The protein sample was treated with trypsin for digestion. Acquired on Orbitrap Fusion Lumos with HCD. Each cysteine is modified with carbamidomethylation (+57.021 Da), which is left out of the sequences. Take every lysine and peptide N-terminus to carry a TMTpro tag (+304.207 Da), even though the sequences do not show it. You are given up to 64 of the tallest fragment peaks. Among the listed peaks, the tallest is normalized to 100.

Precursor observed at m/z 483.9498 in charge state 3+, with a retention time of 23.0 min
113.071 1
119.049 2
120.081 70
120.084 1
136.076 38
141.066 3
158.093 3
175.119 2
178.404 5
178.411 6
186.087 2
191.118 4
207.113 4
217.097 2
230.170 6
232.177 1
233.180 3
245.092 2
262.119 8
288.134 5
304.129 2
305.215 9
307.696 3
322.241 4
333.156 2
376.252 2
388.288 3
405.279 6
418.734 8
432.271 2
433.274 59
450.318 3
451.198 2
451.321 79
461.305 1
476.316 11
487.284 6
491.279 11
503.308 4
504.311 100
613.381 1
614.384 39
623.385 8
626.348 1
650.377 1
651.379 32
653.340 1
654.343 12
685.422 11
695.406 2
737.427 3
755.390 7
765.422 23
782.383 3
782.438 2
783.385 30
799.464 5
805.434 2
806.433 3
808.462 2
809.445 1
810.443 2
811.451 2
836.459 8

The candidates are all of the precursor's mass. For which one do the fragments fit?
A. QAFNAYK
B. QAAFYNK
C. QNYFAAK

(A)
How many b and y ions does each candidate match? 10 for A, 3 for B and 2 for C.

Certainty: firm, 99%
Fragment matches: {"504.311": "b2", "451.321": "y1", "120.081": "imm F", "433.274": "b1", "614.384": "y2", "136.076": "imm Y", "651.379": "b3", "765.422": "b4", "685.422": "y3", "476.316": "a2", "305.215": "whole tag", "262.119": "int FN", "623.385": "a3", "836.459": "b5", "487.284": "b2-NH3", "405.279": "a1", "799.464": "y4", "158.093": "int NA-CO", "737.427": "a4", "307.696": "y2++", "808.462": "a5", "333.156": "int AFN", "186.087": "int NA", "782.438": "y4-NH3"}